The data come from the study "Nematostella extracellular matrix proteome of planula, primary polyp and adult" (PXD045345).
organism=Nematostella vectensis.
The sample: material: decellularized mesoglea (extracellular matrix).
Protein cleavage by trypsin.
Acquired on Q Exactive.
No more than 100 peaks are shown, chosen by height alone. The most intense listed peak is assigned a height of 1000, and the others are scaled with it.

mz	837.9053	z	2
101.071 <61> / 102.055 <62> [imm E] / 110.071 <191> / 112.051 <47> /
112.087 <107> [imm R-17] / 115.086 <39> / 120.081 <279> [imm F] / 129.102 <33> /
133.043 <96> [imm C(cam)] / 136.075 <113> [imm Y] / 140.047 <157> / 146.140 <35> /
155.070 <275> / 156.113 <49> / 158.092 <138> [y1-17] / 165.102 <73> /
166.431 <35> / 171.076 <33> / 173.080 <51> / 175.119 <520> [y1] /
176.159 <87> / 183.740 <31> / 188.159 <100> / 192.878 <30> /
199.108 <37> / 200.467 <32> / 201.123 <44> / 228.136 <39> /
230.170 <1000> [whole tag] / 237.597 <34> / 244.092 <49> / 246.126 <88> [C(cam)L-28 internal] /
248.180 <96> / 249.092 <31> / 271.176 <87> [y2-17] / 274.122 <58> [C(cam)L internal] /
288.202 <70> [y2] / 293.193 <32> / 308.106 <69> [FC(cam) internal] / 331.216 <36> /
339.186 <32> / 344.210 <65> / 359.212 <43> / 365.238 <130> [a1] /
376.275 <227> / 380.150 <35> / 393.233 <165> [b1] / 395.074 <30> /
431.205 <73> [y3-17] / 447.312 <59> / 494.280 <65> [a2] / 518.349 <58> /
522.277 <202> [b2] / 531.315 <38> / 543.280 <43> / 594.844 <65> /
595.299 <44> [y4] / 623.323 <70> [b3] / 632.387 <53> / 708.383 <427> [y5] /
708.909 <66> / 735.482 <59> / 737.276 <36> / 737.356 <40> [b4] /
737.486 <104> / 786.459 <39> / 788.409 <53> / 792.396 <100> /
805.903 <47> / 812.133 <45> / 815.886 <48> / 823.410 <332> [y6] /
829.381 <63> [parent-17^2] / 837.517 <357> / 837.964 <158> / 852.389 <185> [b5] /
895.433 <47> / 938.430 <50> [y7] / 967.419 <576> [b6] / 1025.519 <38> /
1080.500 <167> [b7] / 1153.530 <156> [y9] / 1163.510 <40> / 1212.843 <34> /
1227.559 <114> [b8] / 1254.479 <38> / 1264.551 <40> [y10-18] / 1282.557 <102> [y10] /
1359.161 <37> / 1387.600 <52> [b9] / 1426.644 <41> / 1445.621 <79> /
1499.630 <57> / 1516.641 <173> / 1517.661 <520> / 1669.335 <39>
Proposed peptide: (tmt)-YETNDDIFC(cam)LR
How sure: near certain
Other possibilities: none
Modified residues: a TMT 6/10/11-plex tag on the N-terminus and carbamidomethylation on C9
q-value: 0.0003
From protein: C-type lectin domain-containing protein (NEMVEDRAFT_v1g198924, A7RLP1)
Location: 499-509
Observed mass: 1673.796 Da